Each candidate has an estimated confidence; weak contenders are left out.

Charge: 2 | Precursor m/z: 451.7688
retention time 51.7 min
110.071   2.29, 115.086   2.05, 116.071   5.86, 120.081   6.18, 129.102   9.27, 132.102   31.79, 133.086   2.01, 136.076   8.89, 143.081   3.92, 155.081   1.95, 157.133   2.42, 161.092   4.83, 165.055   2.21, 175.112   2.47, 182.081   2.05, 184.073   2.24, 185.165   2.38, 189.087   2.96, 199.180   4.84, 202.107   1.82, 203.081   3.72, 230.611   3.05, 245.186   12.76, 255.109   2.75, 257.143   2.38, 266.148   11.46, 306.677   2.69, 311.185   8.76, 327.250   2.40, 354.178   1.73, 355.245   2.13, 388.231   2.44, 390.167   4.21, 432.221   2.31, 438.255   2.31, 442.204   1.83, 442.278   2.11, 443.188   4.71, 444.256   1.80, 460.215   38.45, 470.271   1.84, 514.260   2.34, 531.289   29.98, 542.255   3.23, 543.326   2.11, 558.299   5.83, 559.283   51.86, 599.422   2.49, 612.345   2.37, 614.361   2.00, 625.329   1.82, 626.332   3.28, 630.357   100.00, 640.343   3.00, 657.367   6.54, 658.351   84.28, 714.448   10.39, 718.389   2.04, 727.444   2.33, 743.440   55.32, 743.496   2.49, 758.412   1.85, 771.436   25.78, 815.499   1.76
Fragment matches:
132.102	y(1)
161.092	a(2)
189.087	b(2)
230.611	b(4) 2+
245.186	y(2)
355.245	internal RVV
432.221	a(4)
442.204	b(4)-H2O
443.188	b(4)-NH3
460.215	b(4)
470.271	internal DRVV
531.289	a(5)
542.255	b(5)-NH3
559.283	b(5)
599.422	y(5)
630.357	a(6)
640.343	b(6)-H2O
658.351	b(6)
714.448	y(6)
743.440	a(7)
771.436	b(7)
815.499	y(7)
Peptide: STDRVVLI, probability 0.99
Monoisotopic mass: 901.5233 Da
Bond coverage: 7 of 7
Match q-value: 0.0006
Source protein: Heterogeneous nuclear ribonucleoprotein K (HNRNPK, P61978)
Residues: 188-195
Organism: Homo sapiens
Measured neutral mass: 901.523 Da
Stretches of unproven order: none

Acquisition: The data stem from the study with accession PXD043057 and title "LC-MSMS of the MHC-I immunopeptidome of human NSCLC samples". The sample was sourced from Homo sapiens. Experimental condition: material: lung tumor tissue; clinical group: non-small cell lung carcinoma; extract: MHC class I immunoprecipitation (W6/32), eluted peptides. Prep note: protease digestion skipped. Instrument | orbitrap.